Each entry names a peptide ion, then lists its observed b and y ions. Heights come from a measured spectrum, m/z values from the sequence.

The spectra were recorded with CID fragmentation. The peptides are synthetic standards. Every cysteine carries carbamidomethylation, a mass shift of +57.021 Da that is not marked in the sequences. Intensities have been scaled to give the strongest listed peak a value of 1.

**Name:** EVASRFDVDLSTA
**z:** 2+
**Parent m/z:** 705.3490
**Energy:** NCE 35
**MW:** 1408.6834
278.1347 [0.09] y(3);
391.2187 [0.03] y(4);
452.7298 [0.01] b(8)²⁺;
506.2457 [0.13] y(5);
510.2433 [0.10] b(9)²⁺;
512.2589 [0.03] y(9)²⁺;
543.2885 [0.09] b(5);
555.7749 [0.03] y(10)²⁺;
566.7853 [0.54] b(10)²⁺;
591.2935 [0.03] y(11)²⁺;
605.3141 [0.06] y(6);
610.3013 [0.46] b(11)²⁺;
640.8277 [0.06] y(12)²⁺;
660.8251 [1.00] b(12)²⁺;
690.3569 [0.28] b(6);
720.3410 [0.03] y(7);
805.3839 [0.13] b(7);
867.4094 [0.07] y(8);
904.4523 [0.43] b(8);
1019.4792 [0.28] b(9);
1132.5634 [0.62] b(10);
1219.5953 [0.32] b(11)

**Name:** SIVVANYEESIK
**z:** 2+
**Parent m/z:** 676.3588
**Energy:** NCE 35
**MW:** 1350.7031
201.1234 [0.11] b(2);
260.1969 [0.01] y(2);
300.1918 [0.39] b(3);
347.2289 [0.13] y(3);
399.2602 [0.23] b(4);
470.2973 [0.18] b(5);
476.2715 [0.17] y(4);
477.2324 [0.03] y(8)²⁺;
526.7666 [0.03] y(9)²⁺;
576.3008 [0.88] y(10)²⁺;
584.3402 [0.08] b(6);
605.3141 [0.22] y(5);
632.8428 [0.01] y(11)²⁺;
747.4036 [0.07] b(7);
768.3774 [0.22] y(6);
876.4462 [0.06] b(8);
882.4203 [0.65] y(7);
953.4575 [1.00] y(8);
1005.4888 [0.09] b(9);
1052.5259 [0.70] y(9);
1092.5208 [0.03] b(10);
1151.5942 [0.40] y(10);
1205.6049 [0.07] b(11)

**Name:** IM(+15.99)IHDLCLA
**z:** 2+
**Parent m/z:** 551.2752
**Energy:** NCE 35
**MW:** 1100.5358
203.1390 [0.09] y(2);
261.1267 [0.02] b(2);
363.1697 [0.07] y(3);
370.1940 [0.02] b(6)²⁺;
374.2108 [0.02] b(3);
421.2155 [0.03] y(7)²⁺;
450.2093 [0.64] b(7)²⁺;
476.2537 [0.03] y(4);
494.7332 [0.04] y(8)²⁺;
506.7513 [1.00] b(8)²⁺;
511.2697 [0.06] b(4);
626.2966 [0.03] b(5);
728.3396 [0.05] y(6);
739.3807 [0.11] b(6);
841.4236 [0.07] y(7);
899.4114 [0.54] b(7);
1012.4954 [0.02] b(8)

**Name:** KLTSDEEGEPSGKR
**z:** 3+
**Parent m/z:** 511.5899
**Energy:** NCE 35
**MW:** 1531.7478
175.1190 [0.04] y(1);
224.1373 [0.01] y(4)²⁺;
242.1863 [0.05] b(2);
272.6637 [0.63] y(5)²⁺;
337.1850 [0.01] y(6)²⁺;
343.2340 [0.04] b(3);
360.2354 [0.07] y(3);
365.6957 [0.11] y(7)²⁺;
402.1927 [0.01] b(7)²⁺;
430.2660 [0.11] b(4);
430.7034 [0.06] b(8)²⁺;
447.2674 [0.17] y(4);
494.7383 [0.10] y(9)²⁺;
495.2247 [0.10] b(9)²⁺;
543.7511 [0.01] b(10)²⁺;
544.3202 [0.92] y(5);
545.2930 [0.34] b(5);
552.2518 [0.04] y(10)²⁺;
595.7678 [0.07] y(11)²⁺;
646.2917 [0.51] y(12)²⁺;
673.3628 [0.03] y(6);
674.3356 [0.11] b(6);
702.8337 [1.00] y(13)²⁺;
730.3842 [0.10] y(7);
803.3781 [0.16] b(7);
859.4268 [0.02] y(8);
860.3996 [0.16] b(8);
989.4422 [0.24] b(9)

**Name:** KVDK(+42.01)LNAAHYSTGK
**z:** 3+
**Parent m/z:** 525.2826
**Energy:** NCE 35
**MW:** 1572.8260
204.1343 [0.03] y(2);
228.1707 [0.02] b(2);
257.1552 [0.05] b(4)²⁺;
305.1819 [0.03] y(3);
313.6972 [0.02] b(5)²⁺;
343.1976 [0.08] b(3);
346.6718 [0.25] y(6)²⁺;
370.7187 [0.03] b(6)²⁺;
382.1903 [0.08] y(7)²⁺;
392.2140 [0.10] y(4);
406.2372 [0.22] b(7)²⁺;
417.7089 [0.12] y(8)²⁺;
441.7558 [0.05] b(8)²⁺;
474.7303 [0.15] y(9)²⁺;
510.2853 [0.38] b(9)²⁺;
513.3031 [0.76] b(4);
531.2723 [0.02] y(10)²⁺;
555.2773 [0.30] y(5);
591.8170 [0.05] b(10)²⁺;
616.3251 [0.16] y(11)²⁺;
626.3872 [0.09] b(5);
635.3329 [0.05] b(11)²⁺;
673.8386 [0.41] y(12)²⁺;
685.8568 [0.08] b(12)²⁺;
692.3362 [0.34] y(6);
714.3675 [0.19] b(13)²⁺;
723.3728 [1.00] y(13)²⁺;
740.4301 [0.10] b(6);
763.3734 [0.14] y(7);
811.4672 [0.11] b(7);
834.4105 [0.06] y(8);
882.5043 [0.14] b(8);
948.4534 [0.06] y(9);
1061.5375 [0.04] y(10)

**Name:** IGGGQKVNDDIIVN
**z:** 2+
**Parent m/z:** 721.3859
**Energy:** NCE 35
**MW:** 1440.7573
232.1292 [0.06] y(2);
345.2133 [0.06] y(3);
413.2143 [0.04] b(5);
458.2973 [0.04] y(4);
492.7409 [0.04] b(10)²⁺;
541.3093 [0.13] b(6);
549.2829 [0.37] b(11)²⁺;
573.3243 [0.01] y(5);
605.8250 [0.93] b(12)²⁺;
607.8224 [0.04] y(11)²⁺;
636.3331 [0.01] y(12)²⁺;
640.3777 [0.14] b(7);
655.3591 [1.00] b(13)²⁺;
664.8439 [0.03] y(13)²⁺;
688.3512 [0.01] y(6);
754.4206 [0.04] b(8);
802.3941 [0.03] y(7);
869.4476 [0.06] b(9);
984.4745 [0.08] b(10);
1097.5586 [0.39] b(11);
1210.6426 [0.34] b(12)

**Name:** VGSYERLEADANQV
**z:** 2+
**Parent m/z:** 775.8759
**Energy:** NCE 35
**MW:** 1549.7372
246.1448 [0.03] y(2);
360.1878 [0.08] y(3);
431.2249 [0.05] y(4);
536.2351 [0.01] b(5);
546.2518 [0.08] y(5);
560.7671 [0.03] b(10)²⁺;
596.2856 [0.04] b(11)²⁺;
617.2889 [0.17] y(6);
653.3071 [0.16] b(12)²⁺;
654.3149 [0.09] y(11)²⁺;
692.3362 [0.09] b(6);
697.8309 [0.02] y(12)²⁺;
717.3364 [1.00] b(13)²⁺;
726.3417 [0.10] y(13)²⁺;
746.3315 [0.07] y(7);
805.4203 [0.15] b(7);
859.4156 [0.05] y(8);
934.4629 [0.51] b(8);
1005.5000 [0.41] b(9);
1015.5167 [0.05] y(9);
1120.5270 [0.34] b(10);
1144.5593 [0.02] y(10);
1191.5641 [0.42] b(11);
1305.6069 [0.22] b(12);
1307.6227 [0.02] y(11)

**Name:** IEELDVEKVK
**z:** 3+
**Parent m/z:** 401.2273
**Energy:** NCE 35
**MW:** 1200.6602
147.1128 [0.02] y(1);
187.6417 [0.01] y(3)²⁺;
243.1339 [0.25] b(2);
252.1630 [0.01] y(4)²⁺;
301.6972 [0.46] y(5)²⁺;
359.2107 [0.02] y(6)²⁺;
372.1765 [0.04] b(3);
374.2762 [0.08] y(3);
415.7527 [0.08] y(7)²⁺;
480.2740 [1.00] y(8)²⁺;
485.2606 [0.03] b(4);
503.3188 [0.07] y(4);
544.7953 [0.84] y(9)²⁺;
600.2875 [0.13] b(5);
602.3872 [0.03] y(5);
699.3560 [0.02] b(6);
717.4141 [0.02] y(6);
830.4982 [0.01] y(7)

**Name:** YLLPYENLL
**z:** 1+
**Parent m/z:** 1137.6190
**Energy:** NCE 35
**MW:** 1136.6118
390.2387 [0.08] b(3);
487.2915 [0.05] b(4);
650.3548 [0.02] b(5);
748.3876 [1.00] y(6);
779.3974 [0.10] b(6);
861.4716 [0.29] y(7);
893.4404 [0.10] b(7);
1006.5244 [0.28] b(8)

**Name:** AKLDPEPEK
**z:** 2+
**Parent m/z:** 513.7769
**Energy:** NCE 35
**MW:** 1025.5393
200.1394 [0.18] b(2);
313.2234 [0.07] b(3);
373.2082 [0.21] y(3);
428.2504 [0.60] b(4);
478.2584 [0.12] y(8)²⁺;
599.3035 [1.00] y(5);
654.3457 [0.16] b(6);
714.3304 [0.26] y(6);
827.4146 [0.74] y(7);
880.4411 [0.07] b(8)

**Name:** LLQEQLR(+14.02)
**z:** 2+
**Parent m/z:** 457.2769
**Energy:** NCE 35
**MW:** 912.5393
189.1346 [0.11] y(1);
227.1754 [0.29] b(2);
302.2187 [0.11] y(2);
344.1928 [0.58] y(5)²⁺;
355.2340 [0.14] b(3);
400.7349 [0.14] y(6)²⁺;
430.2773 [0.11] y(3);
484.2766 [0.05] b(4);
559.3198 [0.39] y(4);
612.3351 [0.06] b(5);
687.3784 [1.00] y(5);
725.4192 [0.06] b(6);
800.4625 [0.03] y(6)

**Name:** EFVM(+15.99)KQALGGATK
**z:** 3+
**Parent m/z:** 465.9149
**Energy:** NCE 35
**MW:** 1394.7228
217.1239 [0.01] y(5)²⁺;
273.6659 [0.14] y(6)²⁺;
277.1183 [0.01] b(2);
309.1845 [0.04] y(7)²⁺;
319.1976 [0.01] y(3);
326.1622 [0.06] b(5)²⁺;
373.2138 [0.02] y(8)²⁺;
376.1867 [0.13] b(3);
390.1915 [0.02] b(6)²⁺;
425.7100 [0.05] b(7)²⁺;
433.2405 [1.00] y(5);
437.2613 [0.27] y(9)²⁺;
482.2520 [0.07] b(8)²⁺;
510.7628 [0.19] b(9)²⁺;
546.3246 [0.45] y(6);
560.3132 [0.13] y(11)²⁺;
617.3617 [0.20] y(7);
633.8474 [0.04] y(12)²⁺;
651.3171 [0.02] b(5)